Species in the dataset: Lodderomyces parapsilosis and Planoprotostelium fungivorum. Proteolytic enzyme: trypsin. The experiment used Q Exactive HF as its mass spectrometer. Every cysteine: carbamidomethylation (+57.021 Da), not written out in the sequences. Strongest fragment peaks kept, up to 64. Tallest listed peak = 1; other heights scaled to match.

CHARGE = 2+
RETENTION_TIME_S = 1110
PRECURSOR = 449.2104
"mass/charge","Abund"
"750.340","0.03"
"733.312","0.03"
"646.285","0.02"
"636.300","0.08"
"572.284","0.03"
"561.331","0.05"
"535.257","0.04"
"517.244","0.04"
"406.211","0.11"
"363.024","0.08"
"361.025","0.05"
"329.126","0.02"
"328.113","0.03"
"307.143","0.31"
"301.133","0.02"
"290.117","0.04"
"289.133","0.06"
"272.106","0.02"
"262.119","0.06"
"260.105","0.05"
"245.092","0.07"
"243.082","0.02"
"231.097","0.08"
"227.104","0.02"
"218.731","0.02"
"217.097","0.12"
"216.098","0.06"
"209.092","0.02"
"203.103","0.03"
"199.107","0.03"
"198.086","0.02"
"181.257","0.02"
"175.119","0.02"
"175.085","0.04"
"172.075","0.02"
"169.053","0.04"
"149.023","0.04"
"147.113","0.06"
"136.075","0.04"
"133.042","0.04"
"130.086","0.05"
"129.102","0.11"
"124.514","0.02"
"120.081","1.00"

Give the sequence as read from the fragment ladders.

Given a precursor m/z of 449.2104 and a charge of 2+, the neutral mass equals 896.406 Da.

For the y series, read from the C-terminus and start from water plus a proton (19.018):
y1 147.113: +128.095 = K
y2 307.143: +160.030 = C(+57.02)
y3 406.211: +99.068 = V
y4 535.257: +129.046 = E
y5 636.300: +101.043 = T
y6 750.340: +114.040 = N
Delta mass, final y ion to intact peptide (MH+): 147.07 = F

Spectrum assigned to FNTEVCK (calc. 896.406 Da).

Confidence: confident, 99%
Peaks accounted for:
mz,ion
120.081,imm. F
129.102,y1-H2O
130.086,y1-NH3
133.042,imm. C(cam)
147.113,y1
198.086,int NT-H2O
203.103,int TE-CO
216.098,int NT
231.097,int TE
245.092,b2-NH3
260.105,int VC
262.119,b2
289.133,y2-H2O
290.117,y2-NH3
307.143,y2
406.211,y3
517.244,y4-H2O
535.257,y4
636.300,y5
733.312,y6-NH3
750.340,y6